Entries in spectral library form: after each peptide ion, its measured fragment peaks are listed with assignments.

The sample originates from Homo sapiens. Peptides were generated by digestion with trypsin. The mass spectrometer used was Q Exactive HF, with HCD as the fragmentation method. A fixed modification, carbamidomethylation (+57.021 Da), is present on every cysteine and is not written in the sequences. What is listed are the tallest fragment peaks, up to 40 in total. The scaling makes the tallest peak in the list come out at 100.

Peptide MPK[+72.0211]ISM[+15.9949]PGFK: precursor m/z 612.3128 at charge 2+
(1028.579,4) [y_9-CH4SO] (995.522,7) [y_8] (931.535,7) (795.400,8) [y_7]
(731.403,9) [y_7-CH4SO] (682.316,9) [y_6] (618.322,6) [y_6-CH4SO] (584.607,4)
(580.311,4) [prec-CH4SO++] (546.794,21) [y_9++] (531.295,3) [y_5-CH4SO] (514.793,19) [y_9-CH4SO++]
(464.823,4) (448.253,16) [y_4] (429.217,15) [b_3] (420.992,9)
(418.994,5) (417.034,10) (411.258,6) (375.079,4)
(357.068,100) (355.071,64) (355.023,5) (346.972,5)
(301.060,15) (300.062,10) (299.063,22) (298.175,12)
(294.184,3) [y_2] (287.009,14) (286.211,4) (285.010,16)
(270.182,6) (241.092,9) (240.095,6) (239.095,22)
(223.080,7) (221.085,9) (214.136,4) (214.116,7)
How sure: 0.90